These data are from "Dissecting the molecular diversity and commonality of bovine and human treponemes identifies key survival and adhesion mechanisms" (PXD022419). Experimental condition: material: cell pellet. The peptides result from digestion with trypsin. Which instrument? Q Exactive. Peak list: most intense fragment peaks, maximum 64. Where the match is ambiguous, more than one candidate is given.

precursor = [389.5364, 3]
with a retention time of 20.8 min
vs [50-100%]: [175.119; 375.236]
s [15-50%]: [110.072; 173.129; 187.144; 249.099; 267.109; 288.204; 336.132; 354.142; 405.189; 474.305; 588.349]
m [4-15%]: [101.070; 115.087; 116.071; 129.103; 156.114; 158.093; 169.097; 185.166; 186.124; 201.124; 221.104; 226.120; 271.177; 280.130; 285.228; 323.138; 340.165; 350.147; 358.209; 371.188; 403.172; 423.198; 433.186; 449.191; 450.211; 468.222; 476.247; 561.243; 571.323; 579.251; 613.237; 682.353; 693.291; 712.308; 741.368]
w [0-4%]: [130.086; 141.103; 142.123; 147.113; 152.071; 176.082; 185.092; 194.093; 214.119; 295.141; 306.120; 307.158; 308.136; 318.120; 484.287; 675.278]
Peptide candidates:
  EHSPQNVSLR (99%)
PTMs: none | Formula: C48H79N17O17 | Explained intensity: 68% | Bond coverage: 7 of 9 | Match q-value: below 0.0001 | Protein: IMP dehydrogenase (FUT82_03890, A0A0B7H1R5) | Protein positions: 25-34 | Observed mass: 1165.587 Da
Matched peaks:
375.236,y3
175.119,y1
267.109,b2
336.132,b3-H2O
354.142,b3
288.204,y2
588.349,y5
173.129,int SL-CO
249.099,b2-H2O
474.305,y4
110.072,Imm-H
101.070,Imm-Q
158.093,y1-NH3
571.323,y5-NH3
450.211,int HSPQ
579.251,b5
271.177,y2-NH3
201.124,int SL
433.186,b4-H2O
186.124,int NV-CO
340.165,int PQN
561.243,b5-H2O
226.120,int PQ
358.209,y3-NH3
693.291,b6
185.092,int SP
214.119,int NV